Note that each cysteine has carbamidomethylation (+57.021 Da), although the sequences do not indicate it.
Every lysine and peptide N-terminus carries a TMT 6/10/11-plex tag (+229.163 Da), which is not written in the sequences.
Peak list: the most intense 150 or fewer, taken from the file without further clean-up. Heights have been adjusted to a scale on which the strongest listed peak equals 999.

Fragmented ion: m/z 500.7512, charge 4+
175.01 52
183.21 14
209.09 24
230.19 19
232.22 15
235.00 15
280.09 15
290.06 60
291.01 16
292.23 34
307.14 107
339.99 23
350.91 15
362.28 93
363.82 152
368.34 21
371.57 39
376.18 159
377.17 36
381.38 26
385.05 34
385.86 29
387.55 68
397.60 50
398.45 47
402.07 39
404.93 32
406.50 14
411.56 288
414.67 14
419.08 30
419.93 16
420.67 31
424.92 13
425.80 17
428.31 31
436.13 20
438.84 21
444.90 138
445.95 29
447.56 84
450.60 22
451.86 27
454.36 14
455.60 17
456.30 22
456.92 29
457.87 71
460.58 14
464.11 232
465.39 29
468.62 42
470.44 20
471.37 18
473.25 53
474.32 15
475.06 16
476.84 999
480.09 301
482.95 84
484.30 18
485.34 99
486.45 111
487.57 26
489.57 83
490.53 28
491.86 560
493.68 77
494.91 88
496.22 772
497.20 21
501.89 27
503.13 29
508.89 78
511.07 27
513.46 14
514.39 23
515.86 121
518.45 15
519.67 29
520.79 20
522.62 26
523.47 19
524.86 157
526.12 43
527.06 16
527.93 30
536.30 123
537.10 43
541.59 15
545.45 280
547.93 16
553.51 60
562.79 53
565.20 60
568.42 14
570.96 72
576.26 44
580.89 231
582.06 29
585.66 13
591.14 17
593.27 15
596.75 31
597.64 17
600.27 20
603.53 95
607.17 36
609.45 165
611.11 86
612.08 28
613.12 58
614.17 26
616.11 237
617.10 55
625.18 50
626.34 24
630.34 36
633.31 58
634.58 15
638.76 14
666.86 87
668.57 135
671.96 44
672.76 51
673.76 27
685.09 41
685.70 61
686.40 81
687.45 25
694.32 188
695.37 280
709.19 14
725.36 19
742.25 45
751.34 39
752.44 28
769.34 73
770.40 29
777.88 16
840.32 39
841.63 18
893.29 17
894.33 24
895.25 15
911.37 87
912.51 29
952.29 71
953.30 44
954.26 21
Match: FSFGTAAHPIEHGEDR
Conf.: 0.99
Chemical formula: C86[13C]4H131N24[15N]O27; Error: +0.3 ppm; Explained intensity: 42%; Neutral mass: 1998.976 Da; Order not shown by the fragments: F1-F3, P9-I10, H12-E14
Ions assigned:
290.06 y2
307.14 y5++
411.56 y11+++
464.11 b2 or y13+++
476.84 y8++
496.22 precursor-H2O++++
515.86 b8-H2O++
524.86 b8++
545.45 y9++
580.89 y10++
609.45 b15+++
616.11 y11++
666.86 y12++
694.32 b11++
695.37 y13++
742.25 y6
911.37 b7
912.51 b7 13C

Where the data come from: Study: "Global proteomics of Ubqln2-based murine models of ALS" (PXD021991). Species listed for the study: Homo sapiens and Mus musculus. The study asks how loss or mutation of the proteasome shuttle UBQLN2, linked to familial ALS/FTD, changes the proteome of mouse neural tissue. This dataset is one TMT10-plex of hippocampus from Ubqln2 knockout and wild-type littermate male mice. It was split into 12 high-pH reversed-phase fractions, each analysed by SPS-MS3. The sample: material: hippocampus; tmt channels: Ubqln2 knockout and wild type littermates mixed; method: TMT10-plex SPS-MS3, Orbitrap Fusion; fraction: 9. Proteins were proteolysed with trypsin. Spectra were acquired by CID fragmentation. MS2 resolution: low (0.5 m/z tolerance).